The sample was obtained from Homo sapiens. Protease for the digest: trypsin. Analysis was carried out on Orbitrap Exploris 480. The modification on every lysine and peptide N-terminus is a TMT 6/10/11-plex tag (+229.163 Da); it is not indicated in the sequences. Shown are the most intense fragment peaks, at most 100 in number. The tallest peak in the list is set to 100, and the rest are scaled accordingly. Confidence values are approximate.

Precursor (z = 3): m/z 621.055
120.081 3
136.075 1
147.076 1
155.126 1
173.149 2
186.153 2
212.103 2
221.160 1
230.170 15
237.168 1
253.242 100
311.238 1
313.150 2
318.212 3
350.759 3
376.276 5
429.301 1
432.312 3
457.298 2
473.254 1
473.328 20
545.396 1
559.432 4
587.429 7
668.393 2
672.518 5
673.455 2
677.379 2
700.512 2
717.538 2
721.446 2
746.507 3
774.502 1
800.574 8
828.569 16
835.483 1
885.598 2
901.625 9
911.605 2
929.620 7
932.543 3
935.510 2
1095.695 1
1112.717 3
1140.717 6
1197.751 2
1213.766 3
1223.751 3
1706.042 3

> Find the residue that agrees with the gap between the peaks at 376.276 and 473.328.
Spacing 97.052 -> proline (P), residue mass 97.053.

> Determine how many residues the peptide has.
It contains 10 residues.

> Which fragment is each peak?
* 376.28 = y_1 +K
* 473.33 = y_2 +P
* 237.17 = y_2^2
* 721.45 = y_4 +TF
* 835.48 = y_5 +N
* 932.54 = y_6 +P
* 587.43 = b_1 +K
* 700.51 = b_2 +L
* 350.76 = b_2^2
* 828.57 = b_3 +Q
* 929.62 = b_4 +T
* 1140.72 = b_6 +PN
* 911.61 = b_4-H2O
* 1223.75 = b_7-H2O
* 559.43 = a_1
* 672.52 = a_2
* 800.57 = a_3
* 901.63 = a_4
* 1112.72 = a_6
* 313.15 = int TPN
* 120.08 = immonium F
* 230.17 = intact tag

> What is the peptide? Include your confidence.
KLQTPNTFPK
Confidence in the match: 99%
Lower-ranked matches: n/a

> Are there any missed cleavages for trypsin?
1, after K1.

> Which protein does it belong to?
Nucleolar and coiled-body phosphoprotein 1 (NOLC1, Q14978), residues 604 to 613.

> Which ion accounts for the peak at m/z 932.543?
The peak at m/z 932.543 is assigned to y_6, which represents the last 6 residues (PNTFPK), charge 1+.